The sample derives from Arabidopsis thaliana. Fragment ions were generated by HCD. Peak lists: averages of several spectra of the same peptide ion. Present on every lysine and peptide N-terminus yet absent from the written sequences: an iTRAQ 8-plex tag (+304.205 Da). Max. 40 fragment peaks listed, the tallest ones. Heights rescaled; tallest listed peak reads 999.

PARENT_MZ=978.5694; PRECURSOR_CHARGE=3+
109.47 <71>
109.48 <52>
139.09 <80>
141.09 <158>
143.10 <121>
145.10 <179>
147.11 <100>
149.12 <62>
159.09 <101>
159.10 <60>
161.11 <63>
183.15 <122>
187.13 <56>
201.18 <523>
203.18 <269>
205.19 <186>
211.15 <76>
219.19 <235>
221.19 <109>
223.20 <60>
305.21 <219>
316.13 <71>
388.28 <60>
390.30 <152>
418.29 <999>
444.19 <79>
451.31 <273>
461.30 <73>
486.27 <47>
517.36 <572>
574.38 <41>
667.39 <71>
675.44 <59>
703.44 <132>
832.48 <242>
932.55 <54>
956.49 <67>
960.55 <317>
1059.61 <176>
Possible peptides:
* LVWEQVLKPLYGMTTDK, 0.99
Modified residues: only the fixed ones
Molecular formula: C115[13C]21H221N30[15N]3O35S
Calculated monoisotopic mass: 2932.6864 Da
Matched intensity: 59%
Residues the ladder does not order: L7-Y11, G12-T14, T15-D16
Fragment annotation: 159.09 -> imm. W, 183.15 -> internal PL-CO, 211.15 -> internal PL, 305.21 -> intact tag, 316.13 -> internal WE, 390.30 -> a1, 418.29 -> b1, 444.19 -> internal WEQ, 451.31 -> y1, 517.36 -> b2, 667.39 -> y3, 675.44 -> a3, 703.44 -> b3, 832.48 -> b4, 932.55 -> a5, 956.49 -> y6, 960.55 -> b5, 1059.61 -> b6